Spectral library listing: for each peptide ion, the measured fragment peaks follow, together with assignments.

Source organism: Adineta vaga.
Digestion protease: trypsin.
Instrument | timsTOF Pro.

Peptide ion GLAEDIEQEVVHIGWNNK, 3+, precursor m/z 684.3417
  242.15/130 "b3+"
  245.08/70 "internal ED"
  316.12/285 "internal AED"
  340.15/145
  352.11/65
  357.18/73
  358.17/116 "y3-NH3+"
  371.20/129 "b4+"
  375.19/90 "y3+"
  387.15/130 "internal EQE"
  401.20/135
  411.19/92
  435.23/119
  440.22/124
  468.21/129 "b5-H2O+"
  486.23/184 "b5+"
  487.21/236
  533.79/93 "y9++"
  544.25/76 "y4-NH3+"
  558.24/109
  561.28/171 "y4+"
  571.31/189 "a6+"
  587.26/68
  598.32/249 "y10++"
  598.81/157
  599.30/232 "b6+"
  604.30/108
  615.26/77
  618.30/760 "y5+"
  621.98/111
  627.99/102
  653.84/167 "y11-NH3++"
  662.34/380 "y11++"
  663.67/63
  665.35/85
  678.68/321 "precursor-NH3+++"
  686.30/81
  694.36/110
  709.84/127
  717.86/173 "y12-H2O++"
  718.34/67 "y12-NH3++"
  718.36/191 "y12-H2O++ isotope"
  723.34/64
  726.86/741 "y12++"
  731.39/463 "y6+"
  732.37/150
  783.41/639 "y13++"
  813.40/76
  832.91/100
  840.93/912 "y14++"
  852.42/80
  868.44/583 "y7+"
  896.44/139 "y15-H2O++"
  896.93/209 "y15-NH3++"
  905.44/730 "y15++"
  905.93/74
  906.47/84
  931.95/67 "y16-H2O++"
  932.96/85
  940.96/999 "y16++"
  967.51/249 "y8+"
  1066.59/182 "y9+"
  1079.52/69
  1195.62/110 "y10+"
Match confidence: 99%

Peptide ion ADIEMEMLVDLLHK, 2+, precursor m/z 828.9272
  226.12/151
  243.13/311 "internal IE"
  300.15/269 "b3+"
  314.18/156
  358.16/169
  386.16/117
  387.16/128
  392.13/136
  397.25/225 "y3+"
  401.20/195 "a4+"
  429.16/141
  429.20/445 "b4+"
  431.20/117
  447.15/216
  455.24/122
  484.24/291
  489.20/179 "internal DIEM"
  491.18/115
  503.17/116
  510.34/444 "y4+"
  516.27/112
  549.30/111 "y9++"
  560.24/468 "b5+"
  562.21/112
  576.19/351
  586.32/116
  597.82/132
  614.82/383 "y10++"
  618.23/113
  618.25/134
  625.36/122 "y5+"
  626.36/278
  656.33/119
  670.34/180 "y11-H2O++"
  679.34/264 "y11++"
  689.28/379 "b6+"
  724.44/999 "y6+"
  735.90/225 "y12++"
  793.90/126
  798.35/196
  804.92/294
  806.91/207
  819.92/122 "precursor-H2O++"
  820.42/236 "precursor-NH3++"
  823.45/139
  837.52/931 "y7+"
  837.54/140
  858.40/174
  901.44/119
  919.40/152
  933.40/123 "b8+"
  968.56/718 "y8+"
  1043.47/118
  1079.46/122
  1081.58/122
  1097.61/592 "y9+"
  1099.62/139
  1124.54/130
  1148.93/126
  1228.63/190 "y10+"
  1228.66/123
  1229.63/252 "y10+ isotope"
  1462.27/146
  1577.81/122
Match confidence: 99%

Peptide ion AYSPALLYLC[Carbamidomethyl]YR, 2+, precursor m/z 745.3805
  235.11/62 "b2+"
  256.13/73 "internal SPA"
  282.18/101 "internal PAL"
  304.13/30 "b3-H2O+"
  322.14/78 "b3+"
  338.18/39 "y2+"
  341.22/57
  367.27/46
  369.21/175 "internal SPAL"
  395.27/84 "internal PALL"
  439.23/61
  440.24/43
  454.30/38
  455.31/30
  456.26/33
  464.29/32
  482.30/76
  484.25/49
  490.23/50 "b5+"
  498.21/248 "y3+"
  530.34/54
  558.30/32
  558.32/76 "internal PALLY"
  575.32/77 "a6+"
  584.81/577 "y9++"
  603.31/130 "b6+"
  605.32/28
  606.33/88
  611.30/427 "y4+"
  619.32/107 "y10-H2O++"
  627.35/52
  627.82/57
  628.33/191 "y10++"
  629.36/39
  643.42/45
  645.34/38
  645.36/77
  676.36/38
  701.36/51
  714.85/30
  716.39/90 "b7+"
  736.38/59 "precursor-H2O++"
  747.39/66
  757.34/55 "y5-NH3+"
  774.36/999 "y5+"
  790.41/51
  791.41/91
  801.41/33
  861.45/29 "b8-H2O+"
  879.46/38 "b8+"
  887.44/848 "y6+"
  891.45/104
  892.45/155
  894.44/32
  921.47/35
  971.51/50
  1000.53/388 "y7+"
  1004.53/36
  1005.54/99
  1071.56/254 "y8+"
  1118.63/81
  1155.57/39
  1168.62/313 "y9+"
  1255.65/143 "y10+"
Match confidence: 99%

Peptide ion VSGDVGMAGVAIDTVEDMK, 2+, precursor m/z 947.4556
  260.09/130 "internal SGD"
  278.15/92 "y2+"
  331.16/136 "a4+"
  341.15/81 "b4-H2O+"
  359.16/665 "b4+"
  393.18/109 "y3+"
  398.17/139
  412.22/68
  413.21/121
  416.18/242
  430.23/321 "a5+"
  440.22/63 "b5-H2O+"
  458.23/396 "b5+"
  470.24/75
  471.22/96
  487.25/144 "a6+"
  496.24/76
  497.24/115 "b6-H2O+"
  515.25/361 "b6+"
  522.22/290 "y4+"
  529.21/152
  531.22/104
  547.22/343
  570.29/241
  586.29/118
  600.25/142
  601.26/110
  602.28/67
  618.26/317
  618.29/95 "a7+"
  621.29/185 "y5+"
  623.30/72
  628.27/130 "b7-H2O+"
  630.29/82
  646.29/470 "b7+"
  672.31/85
  675.28/94
  687.31/96
  689.33/169 "a8+"
  699.31/160 "b8-H2O+"
  700.33/99
  717.32/519 "b8+"
  722.34/302 "y6+"
  744.34/65
  746.35/72 "a9+"
  756.33/126 "b9-H2O+"
  768.38/108 "y15++"
  774.35/415 "b9+"
  837.37/566 "y7+"
  845.41/175
  846.42/66
  855.40/124 "b10-H2O+"
  873.42/384 "b10+"
  898.42/69
  938.45/170 "precursor-H2O++"
  944.45/172 "b11+"
  950.45/453 "y8+"
  1021.49/999 "y9+"
  1057.54/110 "b12+"
  1120.56/218 "y10+"
  1177.58/771 "y11+"
  1248.62/524 "y12+"
  1379.65/124 "y13+"
  1436.68/314 "y14+"
Match confidence: 98%

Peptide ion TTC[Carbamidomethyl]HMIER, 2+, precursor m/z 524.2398
  269.12/57
  286.15/55 "y2-H2O+"
  287.13/72 "y2-NH3+"
  298.10/111 "internal C[Carbamidomethyl]H"
  304.16/117 "y2+"
  343.18/330 "y5++"
  345.12/105 "b3-H2O+"
  377.69/66
  384.12/51
  410.16/56
  414.19/87 "y6-H2O++"
  414.68/116 "y6-NH3++"
  417.25/190 "y3+"
  423.19/454 "y6++"
  424.23/87
  424.74/64
  428.11/50
  430.14/54
  447.19/65
  451.74/49
  462.70/46
  465.71/65
  472.20/47
  473.72/312 "y7++"
  479.70/51
  493.20/60
  493.22/74
  494.16/60
  494.22/75
  499.64/45
  507.22/63
  515.29/54
  515.73/68 "precursor-NH3++"
  521.25/77
  528.27/59
  530.19/74
  531.26/140 "y4-NH3+"
  548.29/936 "y4+"
  550.29/151
  556.24/47
  587.22/46
  592.83/47
  629.38/52
  634.34/59
  664.37/47
  668.32/250 "y5-NH3+"
  685.35/992 "y5+"
  687.34/245
  714.39/46
  745.37/50
  754.37/86
  757.36/54
  763.38/60
  772.42/65
  828.35/64 "y6-NH3+"
  845.37/999 "y6+"
  846.46/91
  847.44/67
  847.46/212
  862.47/64
  864.43/331
  864.47/59
  918.50/113
  946.43/134 "y7+"
Match confidence: 99%